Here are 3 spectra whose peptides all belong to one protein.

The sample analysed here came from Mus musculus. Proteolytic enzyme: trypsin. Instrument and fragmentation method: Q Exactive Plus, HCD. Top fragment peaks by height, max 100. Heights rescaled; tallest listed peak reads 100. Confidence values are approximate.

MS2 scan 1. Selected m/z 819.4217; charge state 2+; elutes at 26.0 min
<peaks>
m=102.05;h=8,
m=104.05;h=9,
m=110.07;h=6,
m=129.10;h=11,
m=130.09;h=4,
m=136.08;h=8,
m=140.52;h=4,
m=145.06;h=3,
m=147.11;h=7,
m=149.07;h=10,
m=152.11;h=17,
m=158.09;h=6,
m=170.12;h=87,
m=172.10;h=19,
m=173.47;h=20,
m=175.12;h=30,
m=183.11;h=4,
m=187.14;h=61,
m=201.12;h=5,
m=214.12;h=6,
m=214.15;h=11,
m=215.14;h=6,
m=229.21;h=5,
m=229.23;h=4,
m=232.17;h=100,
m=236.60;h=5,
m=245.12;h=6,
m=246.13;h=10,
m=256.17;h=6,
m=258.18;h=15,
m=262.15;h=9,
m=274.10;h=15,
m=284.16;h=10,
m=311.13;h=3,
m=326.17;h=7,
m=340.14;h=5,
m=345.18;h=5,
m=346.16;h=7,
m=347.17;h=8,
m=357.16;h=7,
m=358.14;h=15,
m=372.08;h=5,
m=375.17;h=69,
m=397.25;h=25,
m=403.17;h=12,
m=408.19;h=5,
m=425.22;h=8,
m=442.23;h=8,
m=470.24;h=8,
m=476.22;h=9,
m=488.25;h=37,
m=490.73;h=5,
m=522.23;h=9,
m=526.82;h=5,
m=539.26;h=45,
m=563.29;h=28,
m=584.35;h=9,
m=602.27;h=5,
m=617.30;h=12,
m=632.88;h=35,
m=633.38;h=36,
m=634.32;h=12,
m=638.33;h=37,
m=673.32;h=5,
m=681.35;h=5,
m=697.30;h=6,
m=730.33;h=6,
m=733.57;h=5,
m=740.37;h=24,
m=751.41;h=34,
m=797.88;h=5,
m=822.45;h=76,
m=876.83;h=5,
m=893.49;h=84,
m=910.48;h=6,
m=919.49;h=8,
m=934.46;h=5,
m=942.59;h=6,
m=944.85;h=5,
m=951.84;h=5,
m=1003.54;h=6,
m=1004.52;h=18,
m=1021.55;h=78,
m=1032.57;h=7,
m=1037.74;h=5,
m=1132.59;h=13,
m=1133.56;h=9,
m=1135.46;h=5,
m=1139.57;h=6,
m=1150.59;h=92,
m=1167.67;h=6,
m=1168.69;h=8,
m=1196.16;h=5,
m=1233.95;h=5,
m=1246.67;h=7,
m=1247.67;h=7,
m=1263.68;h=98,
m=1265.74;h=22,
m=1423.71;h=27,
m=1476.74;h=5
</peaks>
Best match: K(hib)C(cam)LEQAALVNYSR (fairly confident)
What each peak is: 102.05: immonium E, 136.08: immonium Y, 158.09: y1-NH3, 175.12: y1, 187.14: a1, 214.12: int. VN, 245.12: y2-NH3, 256.17: int. AAL, 262.15: y2, 347.17: a2, 357.16: b2-H2O, 358.14: b2-NH3, 375.17: b2, 403.17: int. C(cam)LE, 408.19: y3-NH3, 425.22: y3, 442.23: int. LEQA, 470.24: b3-H2O, 488.25: b3, 522.23: y4-NH3, 539.26: y4, 617.30: b4, 638.33: y5, 751.41: y6, 822.45: y7, 893.49: y8, 1003.54: y9-H2O, 1004.52: y9-NH3, 1021.55: y9, 1132.59: y10-H2O, 1133.56: y10-NH3, 1150.59: y10, 1263.68: y11, 1423.71: y12

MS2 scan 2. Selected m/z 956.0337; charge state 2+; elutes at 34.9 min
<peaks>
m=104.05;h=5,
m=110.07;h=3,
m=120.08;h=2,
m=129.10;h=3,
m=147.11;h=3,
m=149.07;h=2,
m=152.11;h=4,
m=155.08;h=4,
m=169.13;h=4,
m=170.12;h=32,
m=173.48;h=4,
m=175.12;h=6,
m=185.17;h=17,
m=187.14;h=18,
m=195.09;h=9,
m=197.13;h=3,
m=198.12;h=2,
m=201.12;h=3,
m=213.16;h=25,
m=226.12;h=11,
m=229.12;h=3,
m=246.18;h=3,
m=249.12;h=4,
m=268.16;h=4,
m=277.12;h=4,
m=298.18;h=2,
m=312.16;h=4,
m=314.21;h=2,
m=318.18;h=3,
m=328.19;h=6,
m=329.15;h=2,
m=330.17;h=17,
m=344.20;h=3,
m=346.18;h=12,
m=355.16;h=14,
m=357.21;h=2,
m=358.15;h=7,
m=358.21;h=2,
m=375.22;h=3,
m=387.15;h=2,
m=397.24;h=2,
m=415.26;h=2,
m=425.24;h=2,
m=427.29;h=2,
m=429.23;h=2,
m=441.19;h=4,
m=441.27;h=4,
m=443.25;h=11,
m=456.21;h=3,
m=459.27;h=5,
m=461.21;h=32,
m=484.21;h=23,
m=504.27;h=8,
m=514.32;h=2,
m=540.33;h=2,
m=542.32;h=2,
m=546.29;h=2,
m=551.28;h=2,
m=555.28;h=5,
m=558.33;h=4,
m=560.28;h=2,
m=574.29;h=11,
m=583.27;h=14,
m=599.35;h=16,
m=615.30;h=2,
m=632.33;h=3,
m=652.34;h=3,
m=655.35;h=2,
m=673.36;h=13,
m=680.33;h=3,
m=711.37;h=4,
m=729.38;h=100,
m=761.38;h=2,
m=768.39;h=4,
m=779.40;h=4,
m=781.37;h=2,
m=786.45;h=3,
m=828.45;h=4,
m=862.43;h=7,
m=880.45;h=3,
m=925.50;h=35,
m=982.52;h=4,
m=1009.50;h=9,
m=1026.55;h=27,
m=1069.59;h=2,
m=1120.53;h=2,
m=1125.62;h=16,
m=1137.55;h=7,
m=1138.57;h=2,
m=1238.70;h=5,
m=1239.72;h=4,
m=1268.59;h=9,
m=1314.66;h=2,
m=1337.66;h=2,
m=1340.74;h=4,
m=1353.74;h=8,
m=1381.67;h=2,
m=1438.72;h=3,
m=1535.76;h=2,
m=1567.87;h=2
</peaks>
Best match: VLMK(hib)DIVTPVPQEEVK (fairly confident)
What each peak is: 104.05: immonium M, 129.10: y1-H2O, 147.11: y1, 169.13: int. PV-CO, 185.17: a2, 197.13: int. PV, 198.12: int. PQ-CO, 201.12: int. VT, 213.16: b2, 226.12: int. PQ, 229.12: int. DI, 246.18: y2, 298.18: int. VTP, 314.21: int. IVT, 318.18: int. MK(hib)-CO, 330.17: int. K(hib)D, 344.20: b3, 346.18: int. MK(hib), 355.16: int. PQE, 357.21: y3-H2O, 375.22: y3, 397.24: int. VTPV, 429.23: int. DIVT, 443.25: int. K(hib)DI, 459.27: int. LMK(hib), 461.21: int. MK(hib)D, 484.21: int. PQEE, 504.27: y4, 540.33: b4-H2O, 542.32: int. K(hib)DIV, 551.28: int. PVPQE, 558.33: b4, 574.29: int. LMK(hib)D, 583.27: int. PQEEV, 615.30: y5-NH3, 632.33: y5, 655.35: b5-H2O, 673.36: b5, 680.33: int. PVPQEE, 711.37: y6-H2O, 729.38: y6, 786.45: b6, 828.45: y7, 925.50: y8, 1026.55: y9, 1125.62: y10, 1238.70: y11, 1353.74: y12, 1567.87: y13

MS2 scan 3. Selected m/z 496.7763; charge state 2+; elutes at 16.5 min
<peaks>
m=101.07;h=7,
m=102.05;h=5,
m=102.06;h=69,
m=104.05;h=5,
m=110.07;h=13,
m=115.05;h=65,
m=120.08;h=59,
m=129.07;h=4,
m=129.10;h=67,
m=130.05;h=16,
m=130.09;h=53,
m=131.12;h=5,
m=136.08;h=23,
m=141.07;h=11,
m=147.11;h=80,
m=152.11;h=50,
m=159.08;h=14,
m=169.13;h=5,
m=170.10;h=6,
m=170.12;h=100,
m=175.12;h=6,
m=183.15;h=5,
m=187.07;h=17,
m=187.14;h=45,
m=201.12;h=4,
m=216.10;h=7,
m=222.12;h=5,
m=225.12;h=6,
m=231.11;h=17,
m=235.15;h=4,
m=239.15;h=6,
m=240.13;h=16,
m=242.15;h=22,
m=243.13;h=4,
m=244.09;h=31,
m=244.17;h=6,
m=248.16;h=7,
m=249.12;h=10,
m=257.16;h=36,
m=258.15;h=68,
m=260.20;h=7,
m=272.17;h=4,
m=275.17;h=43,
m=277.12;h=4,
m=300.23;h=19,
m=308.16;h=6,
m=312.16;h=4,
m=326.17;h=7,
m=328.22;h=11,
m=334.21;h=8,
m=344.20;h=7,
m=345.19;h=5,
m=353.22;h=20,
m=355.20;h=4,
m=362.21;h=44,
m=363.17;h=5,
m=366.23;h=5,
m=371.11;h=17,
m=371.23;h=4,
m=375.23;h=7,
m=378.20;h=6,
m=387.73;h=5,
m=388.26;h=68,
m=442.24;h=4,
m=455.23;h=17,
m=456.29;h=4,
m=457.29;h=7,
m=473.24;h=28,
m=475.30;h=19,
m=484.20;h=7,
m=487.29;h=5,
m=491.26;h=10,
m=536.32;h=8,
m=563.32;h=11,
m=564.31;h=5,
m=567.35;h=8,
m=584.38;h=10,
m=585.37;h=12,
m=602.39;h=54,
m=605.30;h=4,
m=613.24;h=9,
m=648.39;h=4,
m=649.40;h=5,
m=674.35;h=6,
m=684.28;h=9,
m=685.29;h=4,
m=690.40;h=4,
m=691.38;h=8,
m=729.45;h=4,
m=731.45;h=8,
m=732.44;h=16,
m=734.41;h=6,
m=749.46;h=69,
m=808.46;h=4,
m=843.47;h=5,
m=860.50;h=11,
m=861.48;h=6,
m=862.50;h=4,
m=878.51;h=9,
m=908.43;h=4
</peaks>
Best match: GGEFK(hib)LQK (fairly confident)
What each peak is: 101.07: immonium Q, 102.06: immonium E, 115.05: b2, 120.08: immonium F, 129.10: y1-H2O, 130.09: y1-NH3, 147.11: y1, 216.10: a3, 244.09: b3, 257.16: y2-H2O, 258.15: y2-NH3, 275.17: y2, 371.23: y3-NH3, 375.23: y5++, 388.26: y3, 456.29: int. K(hib)LQ, 473.24: int. EFK(hib)-H2O, 475.30: int. FK(hib)L, 491.26: int. EFK(hib), 584.38: y4-H2O, 585.37: y4-NH3, 602.39: y4, 605.30: b5, 732.44: y5-NH3, 749.46: y5, 860.50: y6-H2O, 861.48: y6-NH3, 878.51: y6

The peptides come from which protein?
Calcium-dependent secretion activator 1 (Cadps, Q80TJ1).

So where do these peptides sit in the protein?
GGEFKLQK (360-367), VLMKDIVTPVPQEEVK (822-837), KCLEQAALVNYSR (842-854).

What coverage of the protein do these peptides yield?
37 of 1355 residues, which is 3%.